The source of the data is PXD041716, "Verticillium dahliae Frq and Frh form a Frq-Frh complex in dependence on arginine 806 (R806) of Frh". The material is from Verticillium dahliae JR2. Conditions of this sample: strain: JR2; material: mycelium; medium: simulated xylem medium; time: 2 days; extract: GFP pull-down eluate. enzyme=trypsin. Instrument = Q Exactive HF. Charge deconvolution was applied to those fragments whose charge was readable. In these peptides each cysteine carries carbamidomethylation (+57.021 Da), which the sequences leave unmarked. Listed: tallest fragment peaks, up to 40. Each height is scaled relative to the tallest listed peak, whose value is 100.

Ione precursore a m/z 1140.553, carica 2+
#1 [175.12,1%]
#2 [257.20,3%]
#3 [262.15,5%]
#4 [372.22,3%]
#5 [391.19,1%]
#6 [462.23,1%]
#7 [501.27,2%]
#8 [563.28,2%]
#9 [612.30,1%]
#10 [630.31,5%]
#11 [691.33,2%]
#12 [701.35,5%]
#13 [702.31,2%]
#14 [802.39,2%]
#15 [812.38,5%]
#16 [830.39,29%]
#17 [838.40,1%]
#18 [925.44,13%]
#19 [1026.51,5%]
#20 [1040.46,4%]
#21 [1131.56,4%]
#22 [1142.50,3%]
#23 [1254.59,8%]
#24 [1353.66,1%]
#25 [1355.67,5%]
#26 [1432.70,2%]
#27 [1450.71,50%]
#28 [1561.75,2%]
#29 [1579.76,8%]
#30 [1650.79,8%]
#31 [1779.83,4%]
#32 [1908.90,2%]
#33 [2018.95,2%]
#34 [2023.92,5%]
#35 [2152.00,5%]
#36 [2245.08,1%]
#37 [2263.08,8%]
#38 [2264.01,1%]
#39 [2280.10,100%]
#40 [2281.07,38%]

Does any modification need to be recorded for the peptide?
None to report.

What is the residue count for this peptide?
It contains 20 residues.

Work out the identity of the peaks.
- 175.12: y(1)
- 257.20: b(2)
- 262.15: y(2)
- 372.22: b(3)
- 391.19: y(3)
- 462.23: y(4)
- 501.27: b(4)
- 563.28: y(5)
- 612.30: b(5)-H2O
- 630.31: b(5)
- 691.33: y(6)
- 701.35: b(6)
- 802.39: a(7)
- 812.38: b(7)-H2O
- 830.39: b(7)
- 838.40: y(7)
- 925.44: y(8)
- 1026.51: b(9)
- 1040.46: y(9)
- 1131.56: p-H2O 2+
- 1254.59: y(11)
- 1353.66: y(12)
- 1355.67: b(12)
- 1432.70: y(13)-H2O
- 1450.71: y(13)
- 1561.75: y(14)-H2O
- 1579.76: y(14)
- 1650.79: y(15)
- 1779.83: y(16)
- 2018.95: b(18)
- 2023.92: y(18)
- 2152.00: y(19)
- 2280.10: p

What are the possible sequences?
KKDEEAEPVLTDSFQTAESR (99%)

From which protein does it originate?
ATP-dependent RNA helicase DOB1 (BJF96_g3877, A0AA44WN79), residues 95 to 114 (other genes whose proteins hold it: 1).